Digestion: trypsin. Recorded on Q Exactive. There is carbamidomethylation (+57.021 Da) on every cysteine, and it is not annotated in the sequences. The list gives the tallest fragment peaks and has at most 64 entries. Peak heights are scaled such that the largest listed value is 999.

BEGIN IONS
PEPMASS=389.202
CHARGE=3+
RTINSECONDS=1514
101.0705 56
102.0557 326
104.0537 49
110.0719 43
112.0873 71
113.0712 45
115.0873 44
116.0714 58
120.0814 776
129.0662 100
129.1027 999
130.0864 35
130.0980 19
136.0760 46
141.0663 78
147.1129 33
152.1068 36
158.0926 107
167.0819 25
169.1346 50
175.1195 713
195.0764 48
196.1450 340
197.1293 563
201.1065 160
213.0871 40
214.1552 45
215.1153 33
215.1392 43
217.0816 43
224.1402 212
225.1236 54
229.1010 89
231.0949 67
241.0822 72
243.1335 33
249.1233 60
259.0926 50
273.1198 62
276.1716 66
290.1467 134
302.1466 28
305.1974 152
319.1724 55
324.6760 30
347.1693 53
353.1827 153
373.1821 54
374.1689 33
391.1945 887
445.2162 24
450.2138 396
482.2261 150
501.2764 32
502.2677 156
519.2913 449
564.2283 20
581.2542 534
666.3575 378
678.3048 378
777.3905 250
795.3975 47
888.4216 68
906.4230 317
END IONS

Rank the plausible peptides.
#1 QLEEFKTDR (firm)

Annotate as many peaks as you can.
y1 (175.1195) | y2 (290.1467) | y3 (391.1945) | y4 (519.2913) | y5 (666.3575) | y6 (795.3975) | y1-17 (158.0926) | y2-17 (273.1198) | y3-18 (373.1821) | y3-17 (374.1689) | y4-18 (501.2764) | y4-17 (502.2677) | y5-18(2+) (324.6760) | y6-18 (777.3905) | b2-18 (224.1402) | b2-17 (225.1236) | b3-18 (353.1827) | b4-18 (482.2261) | a1 (101.0705) | a2 (214.1552) | int. LE-28 (215.1392) | int. TD (217.0816) | int. EE-18 (241.0822) | int. LE (243.1335) | int. EE (259.0926) | int. FK (276.1716) | imm(E) (102.0557) | imm(R-17) (112.0873) | imm(F) (120.0814)
Another precursor seems to contribute: VPMMSGR [z=2] - b2 (197.1293) | y3 (319.1724) | y4 (450.2138) | y5 (581.2542) | y6 (678.3048)